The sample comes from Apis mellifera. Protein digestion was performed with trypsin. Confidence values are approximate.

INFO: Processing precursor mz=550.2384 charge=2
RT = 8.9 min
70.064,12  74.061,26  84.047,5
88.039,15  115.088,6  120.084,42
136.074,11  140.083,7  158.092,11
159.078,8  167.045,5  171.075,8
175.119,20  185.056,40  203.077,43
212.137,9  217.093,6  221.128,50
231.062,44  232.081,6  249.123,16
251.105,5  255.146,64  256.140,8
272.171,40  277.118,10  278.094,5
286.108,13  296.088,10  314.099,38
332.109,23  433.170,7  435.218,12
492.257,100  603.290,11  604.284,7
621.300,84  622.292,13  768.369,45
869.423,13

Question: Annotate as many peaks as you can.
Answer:
ion	m/z
y1 +R	175.12
y2 +P	272.17
y4 +GY	492.26
y5 +E	621.30
y6 +F	768.37
y7 +T	869.42
y7^2	435.22
b2 +DD	231.06
b3 +T	332.11
y1-NH3	158.09
y2-NH3	255.15
y5-H2O	603.29
b3-H2O	314.10
a1	88.04
internal TF-CO	221.13
internal TF	249.12
internal FE	277.12
P immonium	70.06
T immonium	74.06
E-H2O immonium	84.05
F immonium	120.08
Y immonium	136.07
y5-H2O 13C	604.28

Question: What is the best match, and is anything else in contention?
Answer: DDTFEGYPR
P(correct): 0.99